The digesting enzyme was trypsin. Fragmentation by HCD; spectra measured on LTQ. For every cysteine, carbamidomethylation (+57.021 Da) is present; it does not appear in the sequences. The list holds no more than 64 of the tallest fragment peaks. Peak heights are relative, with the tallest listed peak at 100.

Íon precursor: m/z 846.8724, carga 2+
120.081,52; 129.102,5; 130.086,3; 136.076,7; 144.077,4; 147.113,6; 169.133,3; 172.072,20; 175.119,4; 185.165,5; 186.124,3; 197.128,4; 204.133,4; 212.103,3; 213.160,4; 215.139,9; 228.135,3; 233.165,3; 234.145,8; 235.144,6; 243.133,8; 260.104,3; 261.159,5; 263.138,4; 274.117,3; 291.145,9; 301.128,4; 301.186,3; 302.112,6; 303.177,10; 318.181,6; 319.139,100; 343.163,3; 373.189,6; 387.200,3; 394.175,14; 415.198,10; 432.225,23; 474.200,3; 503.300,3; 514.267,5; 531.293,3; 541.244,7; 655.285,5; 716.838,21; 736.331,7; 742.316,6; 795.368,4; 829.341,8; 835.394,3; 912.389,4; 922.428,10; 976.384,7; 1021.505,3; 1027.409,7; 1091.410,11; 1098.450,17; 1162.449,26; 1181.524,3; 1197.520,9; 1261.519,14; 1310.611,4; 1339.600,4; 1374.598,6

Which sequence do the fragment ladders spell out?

The precursor has m/z 846.8724 and charge 2+, which gives a neutral mass of 1691.730 Da.

From a start of water plus a proton (19.018), the y ions read from the C-terminal end:
y1 147.113: +128.095 = K
y2 234.145: +87.032 = S
y3 394.175: +160.030 = C(+57.02)
y4 541.244: +147.069 = F
y5 655.285: +114.041 = N
y6 742.316: +87.031 = S
y8 976.384: +234.068 = possibly M(+15.99) + S (order not shown)
y9 1091.410: +115.026 = D
y10 1162.449: +71.039 = A
y11 1261.519: +99.070 = V
y12 1374.598: +113.079 = L/I
Beyond the last y ion, up to the whole peptide (MH+): 318.14 = a gap, left open

b series | from N-terminus | start H+ (1.007):
b2 172.072: +171.065 = possibly G + N (order not shown)
b3 319.139: +147.067 = F
b4 432.225: +113.086 = L/I
b5 531.293: +99.068 = V

What the steps support is [171.065]FLVAD[234.068]SNFCSK; they leave the rest open. Any L could be I.

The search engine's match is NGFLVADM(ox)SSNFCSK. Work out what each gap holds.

171.065 = NG (calculated 171.064)
234.068 = M(ox)S (calculated 234.067)
Peptide mass: 1691.728 Da (calculated).

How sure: 99%
Explained peaks:
120.081,imm F
129.102,y1-H2O
130.086,y1-NH3
144.077,a2
147.113,y1
172.072,b2
185.165,internal LV-CO
213.160,internal LV
233.165,internal FL-CO
234.145,y2
261.159,internal FL
291.145,a3
301.128,b3-H2O
302.112,b3-NH3
318.181,internal GFL
319.139,b3
394.175,y3
415.198,b4-NH3
432.225,b4
503.300,a5
514.267,b5-NH3
531.293,b5
541.244,y4
655.285,y5
742.316,y6
912.389,y8-CH4SO
976.384,y8
1027.409,y9-CH4SO
1091.410,y9
1098.450,y10-CH4SO
1162.449,y10
1197.520,y11-CH4SO
1261.519,y11
1374.598,y12